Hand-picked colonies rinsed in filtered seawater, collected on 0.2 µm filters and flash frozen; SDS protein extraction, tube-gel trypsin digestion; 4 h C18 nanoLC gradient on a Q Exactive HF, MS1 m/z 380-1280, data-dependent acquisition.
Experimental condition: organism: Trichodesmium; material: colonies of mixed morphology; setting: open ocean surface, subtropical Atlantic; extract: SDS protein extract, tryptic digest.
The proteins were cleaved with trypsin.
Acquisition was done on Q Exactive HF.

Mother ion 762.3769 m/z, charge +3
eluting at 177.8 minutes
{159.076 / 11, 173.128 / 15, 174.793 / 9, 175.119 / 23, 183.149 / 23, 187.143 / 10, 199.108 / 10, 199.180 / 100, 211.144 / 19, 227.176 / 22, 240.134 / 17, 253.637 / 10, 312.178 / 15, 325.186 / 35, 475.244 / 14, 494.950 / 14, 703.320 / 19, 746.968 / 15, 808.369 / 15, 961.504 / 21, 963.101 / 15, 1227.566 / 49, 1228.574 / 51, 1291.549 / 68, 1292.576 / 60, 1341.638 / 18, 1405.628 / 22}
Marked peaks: 175.119 y1 +R, 312.178 y2 +H, 475.244 y3 +Y, 808.369 y5 +M[+15.9949]W, 1291.549 y9, 1405.628 y10 +N, 703.320 y10²⁺, 227.176 b2 +LL, 1227.566 y9-CH4SO, 199.180 a2, 159.076 internal-GT, 183.149 internal-PI-CO, 211.144 internal-PI, 325.186 internal-PIN, 1228.574 y9-CH4SO+i
Match: LLGTVGEPINPEAWM[+15.9949]WYHR
P(correct): 90%
Modified residues: oxidation on M15 | Formula: C106H153N27O28S | Precursor mass error: -0.5 ppm | Share of listed intensity explained: 70%